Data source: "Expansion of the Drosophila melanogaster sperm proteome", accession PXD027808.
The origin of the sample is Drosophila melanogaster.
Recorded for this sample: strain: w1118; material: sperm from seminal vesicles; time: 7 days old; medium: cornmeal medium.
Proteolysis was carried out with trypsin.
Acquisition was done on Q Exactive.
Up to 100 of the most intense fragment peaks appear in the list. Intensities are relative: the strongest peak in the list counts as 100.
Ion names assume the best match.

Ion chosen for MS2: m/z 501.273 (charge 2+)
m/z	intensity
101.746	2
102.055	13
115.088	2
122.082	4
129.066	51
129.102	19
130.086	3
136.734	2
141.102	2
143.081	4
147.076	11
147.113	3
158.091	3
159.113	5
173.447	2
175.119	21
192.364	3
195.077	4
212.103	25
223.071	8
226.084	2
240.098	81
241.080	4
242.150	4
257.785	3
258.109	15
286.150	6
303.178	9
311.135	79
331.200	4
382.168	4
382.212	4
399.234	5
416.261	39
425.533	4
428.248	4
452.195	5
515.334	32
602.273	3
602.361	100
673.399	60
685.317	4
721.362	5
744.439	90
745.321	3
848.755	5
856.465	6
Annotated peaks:
y1: 175.119
y2: 303.178
y3: 416.261
y4: 515.334
y5: 602.361
y6: 673.399
y7: 744.439
b2: 258.109
y1-NH3: 158.091
y2-NH3: 286.150
y3-NH3: 399.234
b2-H2O: 240.098
b2-NH3: 241.080
b3-H2O: 311.135
b4-H2O: 382.168
a1: 102.055
AA-CO internal: 115.088
AA internal: 143.081
LQ internal: 242.150
SVLQ internal: 428.248
Possible sequences:
1. EQAASVLQR (99%)
Mods: none | Theoretical neutral mass: 1000.5302 Da | Intensity explained: 75% | Cleavages seen: 7 of 8 | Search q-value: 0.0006 | Protein: AT09290p (Rsbp15, Q9VGC1) | Protein positions: 233-241 | Taxon: Drosophila melanogaster | Precursor neutral mass: 1000.531 Da | Order not fixed by the main ion series: E1-Q2